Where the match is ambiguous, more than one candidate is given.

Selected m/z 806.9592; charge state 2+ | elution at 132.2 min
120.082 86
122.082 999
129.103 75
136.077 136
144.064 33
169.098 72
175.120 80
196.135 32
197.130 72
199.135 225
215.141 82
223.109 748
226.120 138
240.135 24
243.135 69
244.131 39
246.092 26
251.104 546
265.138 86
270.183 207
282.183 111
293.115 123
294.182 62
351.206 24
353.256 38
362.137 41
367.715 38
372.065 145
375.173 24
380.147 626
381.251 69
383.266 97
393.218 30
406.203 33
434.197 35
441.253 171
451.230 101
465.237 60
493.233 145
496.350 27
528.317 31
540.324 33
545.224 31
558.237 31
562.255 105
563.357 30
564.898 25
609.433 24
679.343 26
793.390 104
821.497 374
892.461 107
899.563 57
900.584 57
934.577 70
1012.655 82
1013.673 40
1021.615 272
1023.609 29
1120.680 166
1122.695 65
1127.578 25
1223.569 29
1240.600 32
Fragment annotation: y2 +FK (294.182) | y3 +F (441.253) | y4 +V (540.324) | y7 +PAL (821.497) | y8 +L (934.577) | y9 +S (1021.615) | y10 +V (1120.680) | b2 +SY (251.104) | b3 +E (380.147) | b4 +I (493.233) | b6 +VS (679.343) | y1-H2O (129.103) | b3-H2O (362.137) | a2 (223.109) | a4 (465.237) | internal-PA (169.098) | internal-EI-CO (215.141) | internal-EI (243.135) | internal-LPA (282.183) | internal-YE (293.115) | internal-PALV (381.251) | Imm-F (120.082) | Imm-Y (136.077)
Call: SYEIVSLPALVFFK
Confidence: confident
Chemical formula: C80H121N15O20
Calculated monoisotopic mass: 1611.8912 Da
Precursor mass error: +7.8 ppm
Share of listed intensity explained: 55%
Backbone bonds with an ion: 9 of 13
Order taken from the database: S1-Y2, P8-L10, F13-K14

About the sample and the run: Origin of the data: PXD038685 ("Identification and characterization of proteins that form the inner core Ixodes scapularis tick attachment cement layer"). Species in the dataset: Ixodes scapularis and Oryctolagus cuniculus. Sample conditions: extract: urea protein extract, trypsin digest. Protein digestion was performed with trypsin. Instrument used: Q Exactive HF.